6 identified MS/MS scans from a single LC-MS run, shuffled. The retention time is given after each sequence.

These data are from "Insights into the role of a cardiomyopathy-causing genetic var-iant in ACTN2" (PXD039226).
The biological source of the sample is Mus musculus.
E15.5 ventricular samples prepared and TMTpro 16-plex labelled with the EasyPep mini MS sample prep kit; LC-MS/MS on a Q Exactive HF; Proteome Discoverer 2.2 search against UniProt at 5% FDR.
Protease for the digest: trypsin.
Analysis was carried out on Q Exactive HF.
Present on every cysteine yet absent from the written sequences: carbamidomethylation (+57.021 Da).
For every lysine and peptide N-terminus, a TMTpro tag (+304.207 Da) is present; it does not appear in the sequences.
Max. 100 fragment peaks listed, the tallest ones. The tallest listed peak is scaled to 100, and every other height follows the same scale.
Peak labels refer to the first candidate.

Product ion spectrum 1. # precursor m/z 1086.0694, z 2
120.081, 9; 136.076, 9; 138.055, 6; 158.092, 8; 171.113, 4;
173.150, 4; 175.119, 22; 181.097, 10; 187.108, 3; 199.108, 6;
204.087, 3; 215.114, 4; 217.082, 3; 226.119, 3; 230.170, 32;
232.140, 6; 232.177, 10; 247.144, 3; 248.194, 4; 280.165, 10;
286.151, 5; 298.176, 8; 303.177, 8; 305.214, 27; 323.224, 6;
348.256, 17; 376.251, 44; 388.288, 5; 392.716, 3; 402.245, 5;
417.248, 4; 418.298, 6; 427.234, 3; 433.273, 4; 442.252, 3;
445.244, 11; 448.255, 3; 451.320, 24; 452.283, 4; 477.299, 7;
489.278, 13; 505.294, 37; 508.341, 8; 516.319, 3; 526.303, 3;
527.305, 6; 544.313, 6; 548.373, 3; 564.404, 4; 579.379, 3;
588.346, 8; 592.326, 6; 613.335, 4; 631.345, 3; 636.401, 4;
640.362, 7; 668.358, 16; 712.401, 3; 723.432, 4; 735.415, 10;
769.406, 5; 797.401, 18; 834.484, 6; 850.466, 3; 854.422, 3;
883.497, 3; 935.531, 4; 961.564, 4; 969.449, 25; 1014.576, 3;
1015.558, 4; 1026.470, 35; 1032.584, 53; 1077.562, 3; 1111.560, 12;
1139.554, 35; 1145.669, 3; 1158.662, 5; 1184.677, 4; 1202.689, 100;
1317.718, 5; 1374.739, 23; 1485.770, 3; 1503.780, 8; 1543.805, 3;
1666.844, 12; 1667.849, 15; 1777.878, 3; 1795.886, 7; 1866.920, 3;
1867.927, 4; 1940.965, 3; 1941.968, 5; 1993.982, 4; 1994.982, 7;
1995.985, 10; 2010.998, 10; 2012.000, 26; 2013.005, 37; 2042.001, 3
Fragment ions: y1 (175.119); y2 (232.140); y3 (303.177); y4 (402.245); y5 (489.278); y6 (588.346); y7 (735.415); y8 (834.484); y9 (935.531); y10 (1032.584); y11 (1145.669); y12 (1202.689); y13 (1317.718); y14 (1374.739); y15 (1503.780); y16 (1666.844); y17 (1795.886); b1 (376.251); b2 (505.294); b3 (668.358); b4 (797.401); b5 (854.422); b6 (969.449); b7 (1026.470); b8 (1139.554); y1-NH3 (158.092); y2-NH3 (215.114); y3-NH3 (286.151); y10-H2O (1014.576); y10-NH3 (1015.558); y12-H2O (1184.677); y15-H2O (1485.770); y17-H2O (1777.878); a1 (348.256); a2 (477.299); a3 (640.362); a4 (769.406); a8 (1111.560); p-NH3++ (1077.562); GI internal (171.113); PT-H2O internal (181.097); VS internal (187.108); PT internal (199.108); VF internal (247.144); PTV-H2O internal (280.165); PTV internal (298.176); PTVF internal (445.244); PTVFV internal (544.313); PTVFVS internal (631.345); immonium F (120.081); immonium Y (136.076); intact tag (305.214); y16 isotope (1667.849)
Possible sequences:
  AEYEGDGIPTVFVSVAGR: confident, 99%
RT (min): 31.1

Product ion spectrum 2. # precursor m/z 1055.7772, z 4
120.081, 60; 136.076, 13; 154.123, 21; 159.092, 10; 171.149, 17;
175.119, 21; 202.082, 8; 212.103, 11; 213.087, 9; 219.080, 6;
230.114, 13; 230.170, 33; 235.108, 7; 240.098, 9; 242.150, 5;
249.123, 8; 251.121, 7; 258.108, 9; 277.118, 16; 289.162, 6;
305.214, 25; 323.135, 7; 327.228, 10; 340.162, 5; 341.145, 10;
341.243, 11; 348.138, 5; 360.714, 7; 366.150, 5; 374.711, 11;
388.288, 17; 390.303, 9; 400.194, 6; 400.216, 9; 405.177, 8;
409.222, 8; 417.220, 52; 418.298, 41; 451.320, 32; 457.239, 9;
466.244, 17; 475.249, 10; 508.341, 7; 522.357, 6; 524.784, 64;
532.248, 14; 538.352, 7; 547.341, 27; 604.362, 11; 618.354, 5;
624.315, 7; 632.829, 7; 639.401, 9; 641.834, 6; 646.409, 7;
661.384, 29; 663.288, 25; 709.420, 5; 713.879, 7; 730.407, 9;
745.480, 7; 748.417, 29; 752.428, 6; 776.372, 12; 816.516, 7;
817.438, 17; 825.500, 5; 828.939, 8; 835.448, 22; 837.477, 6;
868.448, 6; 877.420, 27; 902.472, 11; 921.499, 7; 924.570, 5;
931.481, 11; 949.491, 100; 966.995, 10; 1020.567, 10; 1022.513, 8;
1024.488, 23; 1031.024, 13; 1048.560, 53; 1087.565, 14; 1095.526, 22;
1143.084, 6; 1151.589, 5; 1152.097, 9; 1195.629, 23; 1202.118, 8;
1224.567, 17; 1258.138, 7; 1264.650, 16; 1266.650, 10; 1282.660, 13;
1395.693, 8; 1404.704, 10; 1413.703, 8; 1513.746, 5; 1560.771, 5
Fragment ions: y1 (175.119); y2 (289.162); y3 (417.220); y4 (532.248); y5 (663.288); y6 (776.372); y7 (877.420); y8 (1024.488); y9 (1095.526); y10 (1224.567); y11++ (828.939); y12++ (902.472); y13++ (966.995); y14++ (1031.024); y15++ (1087.565); y16++ (1151.589); y17++ (1202.118); b1 (418.298); b2 (547.341); b3 (604.362); b4 (661.384); b5 (748.417); b6 (835.448); b7 (949.491); b8 (1048.560); b9 (1195.629); b10 (1282.660); b11 (1413.703); b12 (1560.771); y3-NH3 (400.194); y14-NH3++ (1022.513); y16-NH3++ (1143.084); b5-H2O (730.407); b6-H2O (817.438); b7-H2O (931.481); b10-H2O (1264.650); b11-H2O (1395.693); a1 (390.303); a7 (921.499); a8 (1020.567); SN internal (202.082); QT-H2O internal (212.103); SM internal (219.080); QT internal (230.114); FS internal (235.108); EQ-H2O internal (240.098); QI internal (242.150); FT internal (249.123); EQ internal (258.108); FE internal (277.118); FSM-H2O internal (348.138); FSM internal (366.150); FEQ internal (405.177); EFK internal (709.420); QEFK internal (837.477); immonium F (120.081); intact tag (305.214); y16++ isotope (1152.097)
Possible sequences:
  IEGGSSNVFSMFEQTQIQEFKEAFTIMDQNR: confident, 99%
RT (min): 37.6

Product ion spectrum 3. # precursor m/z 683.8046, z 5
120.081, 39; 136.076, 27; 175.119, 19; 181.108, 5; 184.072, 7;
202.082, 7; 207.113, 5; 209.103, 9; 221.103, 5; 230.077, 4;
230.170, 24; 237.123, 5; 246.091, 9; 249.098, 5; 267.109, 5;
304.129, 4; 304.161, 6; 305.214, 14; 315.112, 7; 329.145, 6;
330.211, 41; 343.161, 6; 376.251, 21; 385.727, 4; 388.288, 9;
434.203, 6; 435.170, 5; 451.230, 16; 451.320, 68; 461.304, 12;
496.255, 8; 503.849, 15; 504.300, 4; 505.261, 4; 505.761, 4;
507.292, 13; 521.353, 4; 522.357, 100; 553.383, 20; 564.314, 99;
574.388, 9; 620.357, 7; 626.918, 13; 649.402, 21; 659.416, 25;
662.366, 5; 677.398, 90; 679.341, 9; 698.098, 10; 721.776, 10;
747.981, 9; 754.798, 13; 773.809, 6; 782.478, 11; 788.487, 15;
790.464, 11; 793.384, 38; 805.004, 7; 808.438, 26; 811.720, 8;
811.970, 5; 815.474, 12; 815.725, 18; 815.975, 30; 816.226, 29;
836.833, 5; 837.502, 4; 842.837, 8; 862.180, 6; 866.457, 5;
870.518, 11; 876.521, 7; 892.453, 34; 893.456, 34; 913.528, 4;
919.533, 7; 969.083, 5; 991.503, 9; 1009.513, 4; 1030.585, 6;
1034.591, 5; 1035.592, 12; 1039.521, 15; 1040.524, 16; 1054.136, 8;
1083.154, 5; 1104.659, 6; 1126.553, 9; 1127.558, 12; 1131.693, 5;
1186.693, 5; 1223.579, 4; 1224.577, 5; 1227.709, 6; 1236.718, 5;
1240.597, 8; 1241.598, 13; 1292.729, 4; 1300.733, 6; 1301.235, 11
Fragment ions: y1 (451.320); y2 (522.357); y3 (659.416); y3++ (330.211); y9++ (662.366); b2 (461.304); b3 (574.388); b4++ (503.849); b5++ (553.383); b6++ (626.918); b8++ (747.981); b9++ (805.004); b13+++ (698.098); b14+++ (721.776); b15++ (1131.693); b15+++ (754.798); b16+++ (788.487); b17+++ (842.837); b18+++ (876.521); b19+++ (919.533); y4-H2O++ (385.727); ENV internal (343.161); immonium F (120.081); immonium Y (136.076); intact tag (305.214)
Possible sequences:
  GVLKVFLENVIRDAVTYTEHAK: confident, 99%
RT (min): 37.2

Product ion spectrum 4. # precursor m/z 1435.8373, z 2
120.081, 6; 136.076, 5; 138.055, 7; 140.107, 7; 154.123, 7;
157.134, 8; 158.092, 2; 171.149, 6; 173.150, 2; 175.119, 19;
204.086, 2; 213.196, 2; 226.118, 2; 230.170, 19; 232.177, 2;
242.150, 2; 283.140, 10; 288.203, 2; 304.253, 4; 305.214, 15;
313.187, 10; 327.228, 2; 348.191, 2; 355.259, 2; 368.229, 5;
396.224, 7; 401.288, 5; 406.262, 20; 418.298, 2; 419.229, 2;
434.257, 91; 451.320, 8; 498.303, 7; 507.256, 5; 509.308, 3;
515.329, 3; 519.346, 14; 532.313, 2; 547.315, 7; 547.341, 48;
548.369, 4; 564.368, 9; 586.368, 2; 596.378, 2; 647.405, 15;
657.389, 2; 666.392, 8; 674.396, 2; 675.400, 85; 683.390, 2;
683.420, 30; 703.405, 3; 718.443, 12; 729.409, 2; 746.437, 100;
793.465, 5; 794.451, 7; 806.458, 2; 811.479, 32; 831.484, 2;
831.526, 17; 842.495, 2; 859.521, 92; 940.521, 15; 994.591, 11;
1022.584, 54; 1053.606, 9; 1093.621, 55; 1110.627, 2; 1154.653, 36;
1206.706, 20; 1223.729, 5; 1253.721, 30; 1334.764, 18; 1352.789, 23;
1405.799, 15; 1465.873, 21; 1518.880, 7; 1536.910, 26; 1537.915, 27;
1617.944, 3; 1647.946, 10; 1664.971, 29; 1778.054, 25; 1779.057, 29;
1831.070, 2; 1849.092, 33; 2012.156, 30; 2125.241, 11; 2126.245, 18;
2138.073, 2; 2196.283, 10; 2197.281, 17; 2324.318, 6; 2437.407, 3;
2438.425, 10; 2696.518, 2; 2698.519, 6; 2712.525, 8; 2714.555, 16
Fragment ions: y1 (175.119); y2 (288.203); y3 (401.288); y4 (515.329); y5 (586.368); y6 (683.420); y7 (811.479); y8 (940.521); y9 (1053.606); y10 (1154.653); y11 (1253.721); y12 (1352.789); y13 (1465.873); y14 (1536.910); y15 (1664.971); y16 (1778.054); y17 (1849.092); y18 (2012.156); y19 (2125.241); y20 (2196.283); y21 (2324.318); y22 (2437.407); b1 (434.257); b2 (547.341); b3 (675.400); b4 (746.437); b5 (859.521); b6 (1022.584); b7 (1093.621); b8 (1206.706); b9 (1334.764); b10 (1405.799); b11 (1518.880); b12 (1617.944); y1-NH3 (158.092); y4-NH3 (498.303); y6-NH3 (666.392); y7-NH3 (794.451); y15-NH3 (1647.946); y17-H2O (1831.070); b3-H2O (657.389); b4-NH3 (729.409); b5-NH3 (842.495); a1 (406.262); a2 (519.346); a3 (647.405); a4 (718.443); a5 (831.526); a6 (994.591); QP internal (226.118); LQ internal (242.150); PAN internal (283.140); LQA internal (313.187); ALY internal (348.191); PANL internal (396.224); ALYA internal (419.229); PANLL internal (509.308); immonium Y (136.076); intact tag (305.214); y14 isotope (1537.915); y16 isotope (1779.057); y19 isotope (2126.245); y20 isotope (2197.281)
Possible sequences:
  ELQALYALQALVVTLEQPANLLR: confident, 99%
RT (min): 40.6

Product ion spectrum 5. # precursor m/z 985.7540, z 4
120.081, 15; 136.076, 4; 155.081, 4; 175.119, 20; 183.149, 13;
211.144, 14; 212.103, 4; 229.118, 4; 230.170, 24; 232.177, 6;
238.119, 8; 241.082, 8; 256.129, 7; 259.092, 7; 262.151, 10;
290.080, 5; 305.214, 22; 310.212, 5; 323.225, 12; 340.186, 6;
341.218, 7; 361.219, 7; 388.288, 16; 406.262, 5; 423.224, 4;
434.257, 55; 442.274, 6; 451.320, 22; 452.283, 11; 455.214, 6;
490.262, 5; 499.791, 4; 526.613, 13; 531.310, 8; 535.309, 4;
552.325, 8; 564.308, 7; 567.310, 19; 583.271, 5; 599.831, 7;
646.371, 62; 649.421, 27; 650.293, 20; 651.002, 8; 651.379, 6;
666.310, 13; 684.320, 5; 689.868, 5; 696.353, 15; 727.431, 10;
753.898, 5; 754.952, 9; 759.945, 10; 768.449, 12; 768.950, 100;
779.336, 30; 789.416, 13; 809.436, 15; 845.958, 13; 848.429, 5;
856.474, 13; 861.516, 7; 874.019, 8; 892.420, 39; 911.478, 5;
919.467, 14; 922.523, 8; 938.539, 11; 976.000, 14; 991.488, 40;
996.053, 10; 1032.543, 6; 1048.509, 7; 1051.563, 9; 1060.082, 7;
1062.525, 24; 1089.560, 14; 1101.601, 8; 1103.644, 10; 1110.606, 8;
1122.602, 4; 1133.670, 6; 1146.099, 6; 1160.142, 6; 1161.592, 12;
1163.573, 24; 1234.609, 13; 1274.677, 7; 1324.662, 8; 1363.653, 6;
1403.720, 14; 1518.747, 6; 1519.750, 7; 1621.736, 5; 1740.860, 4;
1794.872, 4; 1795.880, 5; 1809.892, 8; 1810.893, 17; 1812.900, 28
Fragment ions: y1 (175.119); y2 (262.151); y3 (361.219); y4 (490.262); y5 (650.293); y6 (779.336); y7 (892.420); y8 (991.488); y9 (1062.525); y10 (1163.573); y11 (1234.609); y12 (1363.653); y14 (1621.736); b1 (434.257); b2 (531.310); b4 (727.431); b5 (856.474); b8++ (768.950); b10++ (874.019); b11++ (938.539); b12++ (996.053); b13++ (1060.082); b14++ (1110.606); b15++ (1160.142); b8-H2O++ (759.945); b13-NH3++ (1051.563); b14-H2O++ (1101.601); a1 (406.262); PL-CO internal (183.149); PL internal (211.144); VE internal (229.118); EE-H2O internal (241.082); EE internal (259.092); EC internal (290.080); PLE internal (340.186); PPVE internal (423.224); PLED internal (455.214); PLEDQ internal (583.271); PLEDQT internal (684.320); immonium F (120.081); intact tag (305.214)
Possible sequences:
  EPPVEFTKPLEDQTVEEEATAVLECEVSR: confident, 99%
RT (min): 34.7

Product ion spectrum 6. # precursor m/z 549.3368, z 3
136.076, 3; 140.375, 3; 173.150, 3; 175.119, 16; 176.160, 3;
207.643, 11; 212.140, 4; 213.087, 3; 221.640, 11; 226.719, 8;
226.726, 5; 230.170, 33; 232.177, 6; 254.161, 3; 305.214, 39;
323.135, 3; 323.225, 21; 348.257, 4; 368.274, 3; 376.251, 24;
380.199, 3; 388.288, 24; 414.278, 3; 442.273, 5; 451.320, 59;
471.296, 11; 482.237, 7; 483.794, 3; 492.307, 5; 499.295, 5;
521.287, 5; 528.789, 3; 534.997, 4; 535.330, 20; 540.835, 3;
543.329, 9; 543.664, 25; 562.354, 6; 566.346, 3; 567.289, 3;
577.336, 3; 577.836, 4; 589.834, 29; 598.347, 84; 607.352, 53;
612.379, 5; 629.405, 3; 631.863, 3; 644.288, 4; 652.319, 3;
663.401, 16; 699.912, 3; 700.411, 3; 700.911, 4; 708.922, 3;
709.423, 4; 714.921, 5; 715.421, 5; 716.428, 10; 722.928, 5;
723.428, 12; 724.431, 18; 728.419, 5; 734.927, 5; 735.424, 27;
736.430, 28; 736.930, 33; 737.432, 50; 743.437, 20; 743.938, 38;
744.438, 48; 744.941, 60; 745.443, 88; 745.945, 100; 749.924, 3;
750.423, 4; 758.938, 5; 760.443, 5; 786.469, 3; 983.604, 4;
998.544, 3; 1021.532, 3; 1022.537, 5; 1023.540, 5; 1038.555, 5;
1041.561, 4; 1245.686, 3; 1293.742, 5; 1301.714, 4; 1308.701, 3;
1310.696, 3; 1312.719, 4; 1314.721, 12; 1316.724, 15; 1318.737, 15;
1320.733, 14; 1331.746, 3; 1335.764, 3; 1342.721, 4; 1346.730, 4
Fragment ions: y1 (451.320); y2 (566.346); y3 (663.401); b1 (376.251); b3 (629.405); b6 (983.604); b6++ (492.307); b7++ (540.835); b8++ (598.347); b3-NH3 (612.379); b6-NH3++ (483.794); b8-NH3++ (589.834); a1 (348.257); p-H2O+++ (543.329); p-NH3+++ (543.664); PTRPD internal (567.289); intact tag (305.214)
Possible sequences:
  APRPTRPDK: confident, 98%
RT (min): 16.3